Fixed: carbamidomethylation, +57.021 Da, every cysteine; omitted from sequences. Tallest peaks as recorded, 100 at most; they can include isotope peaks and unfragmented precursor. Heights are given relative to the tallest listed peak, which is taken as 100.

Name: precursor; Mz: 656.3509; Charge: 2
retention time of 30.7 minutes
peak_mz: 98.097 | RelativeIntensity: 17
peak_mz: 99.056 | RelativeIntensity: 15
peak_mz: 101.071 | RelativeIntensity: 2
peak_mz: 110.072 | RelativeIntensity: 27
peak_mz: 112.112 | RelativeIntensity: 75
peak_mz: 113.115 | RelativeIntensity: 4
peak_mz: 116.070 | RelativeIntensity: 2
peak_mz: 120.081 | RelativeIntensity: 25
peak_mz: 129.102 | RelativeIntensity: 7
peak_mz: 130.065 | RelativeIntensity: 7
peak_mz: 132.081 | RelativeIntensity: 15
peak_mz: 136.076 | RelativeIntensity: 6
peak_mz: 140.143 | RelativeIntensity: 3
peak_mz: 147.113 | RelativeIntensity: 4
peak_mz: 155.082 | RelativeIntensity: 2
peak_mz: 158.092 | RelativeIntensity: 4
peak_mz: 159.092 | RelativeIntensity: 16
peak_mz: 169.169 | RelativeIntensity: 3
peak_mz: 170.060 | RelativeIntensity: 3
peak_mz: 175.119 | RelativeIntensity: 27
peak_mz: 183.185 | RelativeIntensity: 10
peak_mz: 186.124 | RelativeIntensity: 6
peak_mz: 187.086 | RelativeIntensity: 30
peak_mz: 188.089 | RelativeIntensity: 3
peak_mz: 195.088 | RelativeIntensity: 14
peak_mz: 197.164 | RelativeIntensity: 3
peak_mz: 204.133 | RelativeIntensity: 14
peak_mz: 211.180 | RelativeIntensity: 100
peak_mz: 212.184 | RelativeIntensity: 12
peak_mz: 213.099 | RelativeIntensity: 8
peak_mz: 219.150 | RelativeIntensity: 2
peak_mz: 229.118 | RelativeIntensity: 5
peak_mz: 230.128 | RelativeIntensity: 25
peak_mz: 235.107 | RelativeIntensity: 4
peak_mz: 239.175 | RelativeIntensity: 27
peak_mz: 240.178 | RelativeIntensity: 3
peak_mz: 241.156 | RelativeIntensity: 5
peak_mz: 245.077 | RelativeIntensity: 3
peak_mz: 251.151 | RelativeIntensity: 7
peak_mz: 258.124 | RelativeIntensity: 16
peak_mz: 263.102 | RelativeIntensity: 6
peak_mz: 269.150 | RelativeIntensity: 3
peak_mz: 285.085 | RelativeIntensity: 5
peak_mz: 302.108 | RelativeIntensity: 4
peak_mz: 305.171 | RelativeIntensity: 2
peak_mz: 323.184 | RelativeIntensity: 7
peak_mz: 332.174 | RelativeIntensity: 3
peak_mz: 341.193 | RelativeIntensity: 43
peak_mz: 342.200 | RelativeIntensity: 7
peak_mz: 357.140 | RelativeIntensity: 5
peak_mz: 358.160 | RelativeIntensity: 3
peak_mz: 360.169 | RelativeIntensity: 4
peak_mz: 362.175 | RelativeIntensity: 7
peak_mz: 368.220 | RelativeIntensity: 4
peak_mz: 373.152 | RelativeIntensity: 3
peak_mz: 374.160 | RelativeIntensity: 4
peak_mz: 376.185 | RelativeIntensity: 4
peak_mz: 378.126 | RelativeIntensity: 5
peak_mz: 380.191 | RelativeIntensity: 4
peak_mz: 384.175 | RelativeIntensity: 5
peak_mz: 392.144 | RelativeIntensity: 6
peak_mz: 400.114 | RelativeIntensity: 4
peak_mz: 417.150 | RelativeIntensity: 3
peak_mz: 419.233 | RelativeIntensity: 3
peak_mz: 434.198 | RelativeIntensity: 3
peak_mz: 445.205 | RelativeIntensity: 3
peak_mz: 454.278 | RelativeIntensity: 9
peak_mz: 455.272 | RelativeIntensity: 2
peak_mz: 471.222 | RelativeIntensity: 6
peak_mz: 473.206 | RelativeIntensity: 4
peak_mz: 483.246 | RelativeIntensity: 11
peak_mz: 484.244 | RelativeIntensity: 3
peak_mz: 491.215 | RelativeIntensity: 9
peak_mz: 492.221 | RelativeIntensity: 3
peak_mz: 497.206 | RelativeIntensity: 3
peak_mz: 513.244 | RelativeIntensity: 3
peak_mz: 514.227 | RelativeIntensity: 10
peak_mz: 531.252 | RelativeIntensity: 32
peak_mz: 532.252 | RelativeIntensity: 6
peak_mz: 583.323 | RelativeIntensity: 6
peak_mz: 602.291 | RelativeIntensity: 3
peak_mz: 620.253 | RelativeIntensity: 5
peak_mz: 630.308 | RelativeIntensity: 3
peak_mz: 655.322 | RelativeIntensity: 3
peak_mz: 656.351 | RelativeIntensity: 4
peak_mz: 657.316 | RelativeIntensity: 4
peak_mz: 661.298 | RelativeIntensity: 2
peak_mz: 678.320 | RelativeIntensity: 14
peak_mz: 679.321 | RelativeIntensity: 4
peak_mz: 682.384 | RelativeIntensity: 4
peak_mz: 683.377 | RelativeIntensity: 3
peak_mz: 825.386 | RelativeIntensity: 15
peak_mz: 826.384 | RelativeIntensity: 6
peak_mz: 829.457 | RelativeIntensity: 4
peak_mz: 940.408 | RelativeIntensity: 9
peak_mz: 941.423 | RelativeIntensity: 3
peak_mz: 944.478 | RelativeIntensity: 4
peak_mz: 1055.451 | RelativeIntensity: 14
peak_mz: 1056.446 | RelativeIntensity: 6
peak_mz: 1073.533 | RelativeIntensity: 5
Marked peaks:
147.113 → y1
204.133 → y2
341.193 → y3
454.278 → y4
583.323 → y5
682.384 → y6
829.457 → y7
944.478 → y8
1073.533 → y9
239.175 → b2
368.220 → b3
483.246 → b4
630.308 → b5
129.102 → y1-H2O
186.124 → y2-H2O
323.184 → y3-H2O
98.097 → a1
211.180 → a2
656.351 → parent++
342.200 → internal VEI
358.160 → internal LED
376.185 → internal FVE
380.191 → internal EIH
392.144 → internal EDF
491.215 → internal EDFV
110.072 → imm(H)
120.081 → imm(F)
212.184 → a2 isotope
240.178 → b2 isotope
492.221 → internal EDFV isotope
Interpretation: [Delta:H(2)C(2)]-VLEDFVEIHGK
P(correct): 90%
Modifications: an acetaldehyde adduct on the N-terminus
Monoisotopic mass: 1310.6871 Da
Share of listed intensity explained: 41%
Bonds covered: 9 of 10
Protein match: Alpha-crystallin A chain (Cryaa, P24622)
Residues: 112-122
Protein's organism: Mus musculus
Precursor neutral mass: 1310.687 Da
Residues whose order the peaks leave open: V1-L2

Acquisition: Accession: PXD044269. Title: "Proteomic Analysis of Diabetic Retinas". This sample is of Mus musculus origin. The study asks how diabetes changes the retinal proteome and O-glycoproteome in mice. Retinas from streptozotocin-induced diabetic and vehicle-treated control mice were taken 12 weeks after injection and analysed by global GeLC-MS/MS proteomics, with a separate O-glycan enriched workflow. Conditions of this sample: strain: C57BL/6J; material: retina; extract: global proteome (no glycan enrichment). The protein sample was treated with trypsin for digestion. MS/MS on LTQ Orbitrap Velos, fragmentation by HCD.